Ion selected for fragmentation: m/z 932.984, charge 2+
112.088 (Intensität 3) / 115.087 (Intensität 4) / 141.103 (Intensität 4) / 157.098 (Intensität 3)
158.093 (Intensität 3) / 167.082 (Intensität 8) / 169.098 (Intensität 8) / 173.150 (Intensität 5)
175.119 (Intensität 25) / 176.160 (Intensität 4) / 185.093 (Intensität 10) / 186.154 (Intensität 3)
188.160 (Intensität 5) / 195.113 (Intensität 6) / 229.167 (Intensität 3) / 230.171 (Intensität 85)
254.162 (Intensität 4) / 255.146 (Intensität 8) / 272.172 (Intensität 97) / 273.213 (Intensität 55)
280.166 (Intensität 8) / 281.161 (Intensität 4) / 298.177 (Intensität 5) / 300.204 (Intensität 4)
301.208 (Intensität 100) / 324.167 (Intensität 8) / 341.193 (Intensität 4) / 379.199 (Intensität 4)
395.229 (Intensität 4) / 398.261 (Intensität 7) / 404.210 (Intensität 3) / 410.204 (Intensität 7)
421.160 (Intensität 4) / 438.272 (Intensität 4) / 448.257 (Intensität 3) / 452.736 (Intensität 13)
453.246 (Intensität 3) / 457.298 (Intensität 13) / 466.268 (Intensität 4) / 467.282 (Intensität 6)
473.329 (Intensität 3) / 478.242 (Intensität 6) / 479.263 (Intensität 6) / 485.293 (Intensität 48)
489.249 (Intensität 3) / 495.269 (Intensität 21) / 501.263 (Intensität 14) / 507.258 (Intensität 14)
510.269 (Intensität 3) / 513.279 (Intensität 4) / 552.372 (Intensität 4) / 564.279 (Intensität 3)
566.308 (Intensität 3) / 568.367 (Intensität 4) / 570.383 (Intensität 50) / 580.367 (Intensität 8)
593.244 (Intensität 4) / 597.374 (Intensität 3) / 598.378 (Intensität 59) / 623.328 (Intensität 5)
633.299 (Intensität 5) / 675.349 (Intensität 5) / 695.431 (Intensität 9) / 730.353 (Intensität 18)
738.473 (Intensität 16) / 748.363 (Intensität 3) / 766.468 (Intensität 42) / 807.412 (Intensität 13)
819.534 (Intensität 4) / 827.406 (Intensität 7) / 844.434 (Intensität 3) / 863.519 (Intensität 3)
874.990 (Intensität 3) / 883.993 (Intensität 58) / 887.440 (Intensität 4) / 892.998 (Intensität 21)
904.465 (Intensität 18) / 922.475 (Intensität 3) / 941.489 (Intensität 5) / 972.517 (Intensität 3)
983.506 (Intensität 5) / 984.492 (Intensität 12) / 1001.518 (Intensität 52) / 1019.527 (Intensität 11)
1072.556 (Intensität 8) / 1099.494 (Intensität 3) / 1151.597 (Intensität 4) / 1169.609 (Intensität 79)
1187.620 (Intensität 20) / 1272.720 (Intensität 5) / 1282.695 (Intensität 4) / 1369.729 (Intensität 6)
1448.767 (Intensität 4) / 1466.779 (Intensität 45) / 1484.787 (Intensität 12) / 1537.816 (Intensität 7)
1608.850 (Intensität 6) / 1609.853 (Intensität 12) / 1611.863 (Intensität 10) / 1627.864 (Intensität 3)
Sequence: [TMT6plex]-APSLPAPPPSGAPGS[Phospho]PR
ID confidence: very strong
Molecular formula: C77[13C]4H131N21[15N]O26P
Theoretical neutral mass: 1863.9447 Da
Matched intensity: 80%
Backbone bonds with an ion: 10 of 16
Protein: Ankyrin repeat domain 34A (Ankrd34a, B2RW11)
Location: 446-462
Order not fixed by the main ion series: P8-A12, P13-S15
Identified fragments: 175.119 -> y1 | 272.172 -> y2 | 593.244 -> y5 | 1099.494 -> y11 | 301.208 -> b1 | 398.261 -> b2 | 485.293 -> b3 | 598.378 -> b4 | 695.431 -> b5 | 766.468 -> b6 | 863.519 -> b7 | 1272.720 -> b12 | 158.093 -> y1-NH3 | 254.162 -> y2-H2O | 255.146 -> y2-NH3 | 341.193 -> y3-H3PO4 | 421.160 -> y3-H2O | 495.269 -> y5-H3PO4 | 566.308 -> y6-H3PO4 | 623.328 -> y7-H3PO4 | 807.412 -> y9-H3PO4 | 404.210 -> y9-H3PO4 2+ | 904.465 -> y10-H3PO4 | 452.736 -> y10-H3PO4 2+ | 1001.518 -> y11-H3PO4 | 501.263 -> y11-H3PO4 2+ | 1072.556 -> y12-H3PO4 | 1169.609 -> y13-H3PO4 | 1282.695 -> y14-H3PO4 | 1369.729 -> y15-H3PO4 | 1466.779 -> y16-H3PO4 | 467.282 -> b3-H2O | 580.367 -> b4-H2O | 273.213 -> a1 | 457.298 -> a3 | 570.383 -> a4 | 738.473 -> a6 | 883.993 -> precursor-H3PO4 2+ | 141.103 -> int(PA-CO) | 157.098 -> int(PS-CO) | 167.082 -> int(PS-H2O) | 169.098 -> int(PA) | 185.093 -> int(PS) | 195.113 -> int(PP) | 280.166 -> int(PSL-H2O) | 298.177 -> int(PSL) | 379.199 -> int(PPPS) | 395.229 -> int(PSLP) | 410.204 -> int(PPSGA) | 466.268 -> int(PSLPA) | 507.258 -> int(PPPSGA) | 112.088 -> immonium R-NH3 | 230.171 -> intact tag

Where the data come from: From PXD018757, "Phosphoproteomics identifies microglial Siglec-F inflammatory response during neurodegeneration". Sample organism: Mus musculus. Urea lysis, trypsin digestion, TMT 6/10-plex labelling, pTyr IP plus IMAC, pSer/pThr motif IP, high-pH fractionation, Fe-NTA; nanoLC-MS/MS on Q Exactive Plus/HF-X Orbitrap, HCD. Recorded for this sample: method: TMT labelled, phosphopeptide enrichment, LC-MS/MS. Digestion of the proteins employed trypsin. Precursors were fragmented using HCD.